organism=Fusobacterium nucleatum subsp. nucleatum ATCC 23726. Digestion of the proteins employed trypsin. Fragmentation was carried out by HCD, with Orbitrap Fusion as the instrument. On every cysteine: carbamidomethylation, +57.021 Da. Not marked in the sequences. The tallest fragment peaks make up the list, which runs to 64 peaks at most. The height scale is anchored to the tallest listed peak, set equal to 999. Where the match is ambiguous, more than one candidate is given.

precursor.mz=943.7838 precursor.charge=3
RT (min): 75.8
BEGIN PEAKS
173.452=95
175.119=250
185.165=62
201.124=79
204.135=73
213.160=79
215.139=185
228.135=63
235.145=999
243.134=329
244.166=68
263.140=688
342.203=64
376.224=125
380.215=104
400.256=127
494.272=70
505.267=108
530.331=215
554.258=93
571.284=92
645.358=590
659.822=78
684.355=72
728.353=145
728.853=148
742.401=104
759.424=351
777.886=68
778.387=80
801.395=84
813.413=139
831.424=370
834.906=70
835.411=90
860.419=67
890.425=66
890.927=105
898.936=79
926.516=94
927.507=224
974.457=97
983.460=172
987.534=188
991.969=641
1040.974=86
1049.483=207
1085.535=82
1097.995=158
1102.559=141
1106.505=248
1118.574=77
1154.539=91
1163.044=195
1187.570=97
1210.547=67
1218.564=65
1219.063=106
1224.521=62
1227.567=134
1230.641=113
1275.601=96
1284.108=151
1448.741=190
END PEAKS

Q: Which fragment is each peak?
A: 175.119 [y1] | 185.165 [int. VI-28] | 201.124 [int. LS] | 213.160 [int. VI] | 215.139 [int. IE-28] | 228.135 [int. LN] | 235.145 [a2] | 243.134 [int. IE] | 263.140 [b2] | 342.203 [int. VIE] | 376.224 [b3] | 380.215 [y6^2] | 494.272 [y8^2] | 505.267 [b4] | 659.822 [y11^2] | 728.353 [y12^2] | 728.853 [y12^2 iso1] | 742.401 [y6-17] | 759.424 [y6] | 777.886 [y13^2] | 778.387 [y13^2 iso1] | 834.906 [y14^2] | 835.411 [y14^2 iso1] | 890.425 [y15-17^2] | 890.927 [y15-17^2 iso1] | 898.936 [y15^2] | 983.460 [y17-17^2] | 987.534 [y8] | 991.969 [y17^2] | 1040.974 [y18-17^2] | 1049.483 [y18^2] | 1085.535 [y9-17] | 1097.995 [y19-17^2] | 1102.559 [y9] | 1106.505 [y19^2] | 1154.539 [y20-17^2] | 1163.044 [y20^2] | 1218.564 [y21-18^2] | 1219.063 [y21-17^2] | 1227.567 [y21^2] | 1284.108 [y22^2]

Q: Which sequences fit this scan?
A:
1. YVIELNN[Deamidated]GEQNVHTDDIDNLSNRR, 0.99

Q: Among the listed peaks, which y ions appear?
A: y1, y6, y8, y9, y11, y12, y13, y14, y15, y17, y18, y19, y20, y21 and y22.

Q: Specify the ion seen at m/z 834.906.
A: m/z 834.906 is y14^2: the last 14 residues (NVHTDDIDNLSNRR), charge 2+.

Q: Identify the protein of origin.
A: DNA-directed RNA polymerase subunit beta (rpoB, Q8RHI6), residues 387 to 410.

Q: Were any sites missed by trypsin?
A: Missed sites: 1, after R23.